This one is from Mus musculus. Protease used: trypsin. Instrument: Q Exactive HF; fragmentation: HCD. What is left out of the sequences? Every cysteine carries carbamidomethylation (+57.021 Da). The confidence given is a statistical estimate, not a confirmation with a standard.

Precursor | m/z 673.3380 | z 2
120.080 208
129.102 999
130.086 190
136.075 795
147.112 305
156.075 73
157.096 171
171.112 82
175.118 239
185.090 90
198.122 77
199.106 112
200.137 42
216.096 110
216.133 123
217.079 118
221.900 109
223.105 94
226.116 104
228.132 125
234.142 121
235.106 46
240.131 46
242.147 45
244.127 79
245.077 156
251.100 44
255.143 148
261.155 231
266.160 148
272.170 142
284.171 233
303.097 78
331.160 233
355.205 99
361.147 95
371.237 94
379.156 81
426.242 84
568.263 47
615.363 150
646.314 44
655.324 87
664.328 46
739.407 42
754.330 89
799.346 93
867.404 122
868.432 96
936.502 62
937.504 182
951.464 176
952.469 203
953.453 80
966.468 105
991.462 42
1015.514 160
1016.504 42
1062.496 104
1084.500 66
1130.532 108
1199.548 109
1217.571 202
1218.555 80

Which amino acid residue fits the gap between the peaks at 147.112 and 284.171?
Delta = 137.059; match: histidine (H) (residue mass 137.059).

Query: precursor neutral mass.
That works out to 1344.661 Da: (m/z − 1.00728) × 2.

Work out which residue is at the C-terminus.
Residue: lysine (K).

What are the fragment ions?
Imm-F 120.080 | y1-18 129.102 | y1-17 130.086 | y1 147.112 | b2-18 198.122 | b2-17 199.106 | b2 216.133 | y2-18 266.160 | y2 284.171 | b3 331.160 | y3 355.205 | y4 426.242 | precursor-18(2+) 664.328 | y7 739.407 | y8 868.432 | b9 991.462 | y9 1015.514 | b10 1062.496 | y10 1130.532 | b11 1199.548 | y11 1217.571

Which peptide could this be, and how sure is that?
KSN(deam)FEEALAAHK (confidence 99%)

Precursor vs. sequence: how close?
By calculation the m/z is 673.3410, which means an error of -4.4 ppm.

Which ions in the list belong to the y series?
y1, y2, y3, y4, y7, y8, y9, y10 and y11.

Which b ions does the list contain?
b2, b3, b9, b10 and b11.